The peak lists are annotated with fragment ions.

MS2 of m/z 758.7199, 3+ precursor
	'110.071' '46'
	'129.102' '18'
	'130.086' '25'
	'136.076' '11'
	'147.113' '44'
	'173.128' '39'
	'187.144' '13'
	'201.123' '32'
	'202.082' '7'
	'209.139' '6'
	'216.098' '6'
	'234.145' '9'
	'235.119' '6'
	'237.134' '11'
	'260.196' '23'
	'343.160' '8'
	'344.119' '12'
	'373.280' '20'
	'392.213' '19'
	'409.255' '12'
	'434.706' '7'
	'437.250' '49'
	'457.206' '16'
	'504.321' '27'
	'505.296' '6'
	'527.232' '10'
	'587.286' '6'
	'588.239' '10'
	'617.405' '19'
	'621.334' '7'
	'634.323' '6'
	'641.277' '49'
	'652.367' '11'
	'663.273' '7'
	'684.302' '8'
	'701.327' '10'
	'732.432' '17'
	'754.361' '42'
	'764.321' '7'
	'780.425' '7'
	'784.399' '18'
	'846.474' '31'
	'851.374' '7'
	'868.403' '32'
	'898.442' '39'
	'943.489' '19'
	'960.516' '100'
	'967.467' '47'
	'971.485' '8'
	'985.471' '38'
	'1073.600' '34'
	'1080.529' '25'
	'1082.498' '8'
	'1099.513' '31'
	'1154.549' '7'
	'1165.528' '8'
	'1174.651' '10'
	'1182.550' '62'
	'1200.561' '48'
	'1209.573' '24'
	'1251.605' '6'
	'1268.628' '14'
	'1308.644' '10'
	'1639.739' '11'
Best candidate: unassigned
Observed mass: 2273.138 Da

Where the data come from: Taxonomy: Homo sapiens. Sample details: strain: HEK293T; material: cell lysate pulldown; extract: neutravidin affinity pulldown. The protease used was trypsin. These spectra were measured on Orbitrap Exploris 480. The software merged each recognised isotope cluster into one peak at charge 1.